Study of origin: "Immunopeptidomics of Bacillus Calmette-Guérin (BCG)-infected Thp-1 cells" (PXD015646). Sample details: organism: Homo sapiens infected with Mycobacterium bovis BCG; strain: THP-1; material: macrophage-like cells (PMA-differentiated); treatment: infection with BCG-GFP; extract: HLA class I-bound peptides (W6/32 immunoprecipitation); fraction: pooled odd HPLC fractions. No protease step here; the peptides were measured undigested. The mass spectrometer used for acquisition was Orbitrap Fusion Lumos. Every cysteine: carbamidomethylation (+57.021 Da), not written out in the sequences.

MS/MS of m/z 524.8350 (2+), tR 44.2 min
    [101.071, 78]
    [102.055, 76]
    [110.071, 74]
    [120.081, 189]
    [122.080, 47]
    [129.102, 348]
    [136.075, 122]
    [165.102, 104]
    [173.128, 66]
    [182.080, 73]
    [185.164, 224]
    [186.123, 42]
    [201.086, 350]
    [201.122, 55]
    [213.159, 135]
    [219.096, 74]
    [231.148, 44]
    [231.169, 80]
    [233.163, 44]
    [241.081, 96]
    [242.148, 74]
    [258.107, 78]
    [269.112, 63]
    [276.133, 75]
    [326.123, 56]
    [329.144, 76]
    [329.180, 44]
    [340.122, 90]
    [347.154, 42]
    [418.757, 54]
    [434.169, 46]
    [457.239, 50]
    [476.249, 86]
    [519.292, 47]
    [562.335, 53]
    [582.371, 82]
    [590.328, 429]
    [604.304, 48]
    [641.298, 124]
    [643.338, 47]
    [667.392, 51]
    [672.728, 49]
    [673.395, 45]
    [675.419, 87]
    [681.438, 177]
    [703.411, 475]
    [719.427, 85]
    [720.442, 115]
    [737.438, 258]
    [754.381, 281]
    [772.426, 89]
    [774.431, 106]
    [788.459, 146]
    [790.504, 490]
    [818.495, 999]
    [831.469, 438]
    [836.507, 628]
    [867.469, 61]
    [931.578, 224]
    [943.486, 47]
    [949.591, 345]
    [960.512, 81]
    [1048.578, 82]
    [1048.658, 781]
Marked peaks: 231.169 y2 +LV | 737.438 y6 | 836.507 y7 +V | 418.757 y7²⁺ | 949.591 y8 +L | 213.159 b2 +VL | 582.371 b5 +VNR | 681.438 b6 +V | 818.495 b7 +H | 931.578 b8 +L | 185.164 a2 | 790.504 a7 | 1048.658 precursor | 110.071 H immonium
Top hit: VLVNRVHLV - high
Molecular formula: C48H85N15O11
Theoretical neutral mass: 1047.6553 Da
Mass error: +0.1 ppm
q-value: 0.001
Protein match: ATP-dependent RNA helicase DHX58 (DHX58, Q96C10)
Location: 52-60